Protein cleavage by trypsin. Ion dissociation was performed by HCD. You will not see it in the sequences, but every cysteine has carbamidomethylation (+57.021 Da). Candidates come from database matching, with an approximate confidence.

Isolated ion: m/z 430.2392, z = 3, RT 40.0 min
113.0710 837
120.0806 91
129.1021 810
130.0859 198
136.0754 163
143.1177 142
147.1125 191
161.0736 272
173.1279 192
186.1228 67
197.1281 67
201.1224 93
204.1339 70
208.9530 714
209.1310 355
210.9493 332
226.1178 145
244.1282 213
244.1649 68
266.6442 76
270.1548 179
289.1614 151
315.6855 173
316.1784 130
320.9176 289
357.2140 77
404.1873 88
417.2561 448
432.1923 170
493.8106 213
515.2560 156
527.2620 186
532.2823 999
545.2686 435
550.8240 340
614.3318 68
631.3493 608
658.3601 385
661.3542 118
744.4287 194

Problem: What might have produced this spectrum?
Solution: GMDKLIVDGRGK [very strong]

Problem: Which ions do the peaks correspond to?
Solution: 129.1021 -> y(1)-18, 130.0859 -> y(1)-17, 147.1125 -> y(1), 161.0736 -> a(2), 186.1228 -> y(2)-18, 204.1339 -> y(2), 209.1310 -> y(4)^2, 244.1282 -> int. DK, 266.6442 -> y(5)^2, 316.1784 -> y(6)^2, 357.2140 -> int. DKL, 417.2561 -> y(4), 432.1923 -> b(4), 515.2560 -> y(5)-17, 527.2620 -> b(5)-18, 532.2823 -> y(5), 545.2686 -> b(5), 550.8240 -> y(10)^2, 614.3318 -> y(6)-17, 631.3493 -> y(6), 658.3601 -> b(6), 744.4287 -> y(7)

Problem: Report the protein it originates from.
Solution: T-complex protein 1 subunit eta (CCT7, Q99832), residues 44 to 55.